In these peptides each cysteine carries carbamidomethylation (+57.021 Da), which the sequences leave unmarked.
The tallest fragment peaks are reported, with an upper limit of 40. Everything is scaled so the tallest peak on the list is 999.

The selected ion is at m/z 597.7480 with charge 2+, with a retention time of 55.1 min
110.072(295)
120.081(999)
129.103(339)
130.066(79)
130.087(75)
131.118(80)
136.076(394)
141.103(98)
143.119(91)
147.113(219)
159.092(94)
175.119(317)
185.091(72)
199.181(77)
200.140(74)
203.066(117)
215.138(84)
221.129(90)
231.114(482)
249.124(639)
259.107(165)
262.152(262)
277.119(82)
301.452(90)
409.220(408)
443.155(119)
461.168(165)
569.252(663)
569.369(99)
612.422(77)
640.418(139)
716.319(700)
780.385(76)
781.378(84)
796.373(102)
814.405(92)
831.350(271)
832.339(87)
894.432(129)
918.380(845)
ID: EFSDFCFSR
Conf.: 99%
Molecular formula: C53H71N13O17S
Monoisotopic mass: 1193.4812 Da
Error: +0.2 ppm
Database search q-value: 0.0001
Measured neutral mass: 1193.481 Da
Order taken from the database: E1-F2
Marked peaks:
| m/z | ion |
|---|---|
| 120.081 | imm. F |
| 175.119 | y1 |
| 203.066 | SD internal |
| 249.124 | a2 |
| 259.107 | b2-18 |
| 262.152 | y2 |
| 277.119 | b2 |
| 409.220 | y3 |
| 461.168 | b4-18 |
| 569.252 | y4 |
| 716.319 | y5 |
| 831.350 | y6 |
| 918.380 | y7 |

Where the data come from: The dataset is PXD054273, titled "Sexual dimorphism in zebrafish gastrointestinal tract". Sample: Danio rerio. Sample details: material: gastrointestinal tract. Peptides were produced with trypsin as the protease. Measured on Q Exactive HF (HCD).